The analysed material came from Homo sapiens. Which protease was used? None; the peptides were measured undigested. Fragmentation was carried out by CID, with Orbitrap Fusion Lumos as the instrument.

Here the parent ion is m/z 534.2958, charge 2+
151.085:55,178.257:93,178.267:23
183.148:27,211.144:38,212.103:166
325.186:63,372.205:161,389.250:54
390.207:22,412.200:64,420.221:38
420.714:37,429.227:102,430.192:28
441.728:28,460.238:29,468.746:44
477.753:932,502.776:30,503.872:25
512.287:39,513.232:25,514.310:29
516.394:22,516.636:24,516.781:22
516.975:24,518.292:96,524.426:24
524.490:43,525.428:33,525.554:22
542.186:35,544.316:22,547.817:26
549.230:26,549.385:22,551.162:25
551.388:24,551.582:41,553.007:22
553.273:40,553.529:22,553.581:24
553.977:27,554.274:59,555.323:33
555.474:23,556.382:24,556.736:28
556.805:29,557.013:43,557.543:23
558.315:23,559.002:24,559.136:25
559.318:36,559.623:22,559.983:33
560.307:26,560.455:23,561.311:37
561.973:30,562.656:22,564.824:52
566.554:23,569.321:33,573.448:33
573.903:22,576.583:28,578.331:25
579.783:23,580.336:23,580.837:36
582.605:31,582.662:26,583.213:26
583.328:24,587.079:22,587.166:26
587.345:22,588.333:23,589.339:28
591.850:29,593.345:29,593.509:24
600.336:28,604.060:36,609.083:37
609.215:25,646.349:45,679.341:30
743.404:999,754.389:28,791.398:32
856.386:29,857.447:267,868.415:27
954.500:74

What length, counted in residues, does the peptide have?
Length: 9 residues.

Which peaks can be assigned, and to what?
  183.148 a_2
  211.144 b_2
  212.103 int(PN)
  325.186 b_3
  372.205 y_6^2+
  389.250 y_3
  420.221 y_7-H2O^2+
  420.714 y_7-NH3^2+
  429.227 y_7^2+
  460.238 b_8-NH3^2+
  468.746 b_8^2+
  477.753 y_8^2+
  518.292 y_4
  646.349 y_5
  679.341 b_6
  743.404 y_6
  857.447 y_7
  954.500 y_8

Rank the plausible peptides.
IPNPQERTL
Match probability: 99%

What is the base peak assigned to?
The ion y_6 gives the peak at m/z 743.404; it corresponds to the last 6 residues (PQERTL), charge 1+.

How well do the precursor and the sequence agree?
Expected m/z 534.2958; deviation -0.1 ppm.

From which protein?
Heat shock protein HSP 90-beta (HSP90AB1, P08238), residues 76 to 84; the same sequence is also encoded elsewhere (other genes: 1).

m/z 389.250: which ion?
It is y_3 at m/z 389.250: the last 3 residues (RTL), charge 1+.